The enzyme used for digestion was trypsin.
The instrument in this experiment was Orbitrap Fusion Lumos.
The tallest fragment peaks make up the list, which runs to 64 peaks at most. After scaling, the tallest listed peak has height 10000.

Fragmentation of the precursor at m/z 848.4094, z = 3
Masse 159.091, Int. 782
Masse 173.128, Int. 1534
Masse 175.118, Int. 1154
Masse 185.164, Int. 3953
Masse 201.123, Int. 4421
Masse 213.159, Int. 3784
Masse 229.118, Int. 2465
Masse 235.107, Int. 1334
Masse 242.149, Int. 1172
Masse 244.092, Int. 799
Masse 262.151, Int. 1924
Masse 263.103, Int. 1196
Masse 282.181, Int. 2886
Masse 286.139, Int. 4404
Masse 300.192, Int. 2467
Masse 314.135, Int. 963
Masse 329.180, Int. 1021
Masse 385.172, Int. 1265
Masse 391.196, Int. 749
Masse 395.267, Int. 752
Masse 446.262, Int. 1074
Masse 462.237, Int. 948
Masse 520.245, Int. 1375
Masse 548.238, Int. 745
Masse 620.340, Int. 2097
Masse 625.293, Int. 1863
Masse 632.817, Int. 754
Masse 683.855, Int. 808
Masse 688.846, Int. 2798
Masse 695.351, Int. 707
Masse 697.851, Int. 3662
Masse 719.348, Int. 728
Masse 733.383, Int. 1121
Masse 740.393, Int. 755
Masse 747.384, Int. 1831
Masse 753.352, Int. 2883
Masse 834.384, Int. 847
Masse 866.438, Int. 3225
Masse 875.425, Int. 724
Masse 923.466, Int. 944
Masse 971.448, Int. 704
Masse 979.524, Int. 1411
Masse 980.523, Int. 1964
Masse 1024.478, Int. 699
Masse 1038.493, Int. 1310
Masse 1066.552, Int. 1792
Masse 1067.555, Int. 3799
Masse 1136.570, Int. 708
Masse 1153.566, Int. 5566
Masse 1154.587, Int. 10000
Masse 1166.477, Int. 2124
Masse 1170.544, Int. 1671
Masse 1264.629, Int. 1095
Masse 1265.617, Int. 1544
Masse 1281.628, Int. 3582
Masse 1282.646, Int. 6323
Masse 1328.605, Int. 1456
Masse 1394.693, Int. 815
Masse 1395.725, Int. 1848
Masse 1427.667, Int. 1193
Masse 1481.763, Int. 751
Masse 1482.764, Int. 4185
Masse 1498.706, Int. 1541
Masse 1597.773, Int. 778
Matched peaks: y4 446.26; y8 834.38; y9 +H 971.45; y12 +EEV 1328.61; y13 +V 1427.67; y14 +A 1498.71; y15 +V 1597.77; y19++ 1024.48; b2 +DL 229.12; b3 +G 286.14; a2 201.12
Best hit: DLGLPTDAYVAVEEVHDDGTPTTK
Certainty: highly likely
Mods: none
Explained intensity: 16%
Bond coverage: 10 of 23
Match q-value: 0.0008
Residues whose order the peaks leave open: D1-L2, L4-P5, T6-Y9, E13-V15, D17-T20, P21-K24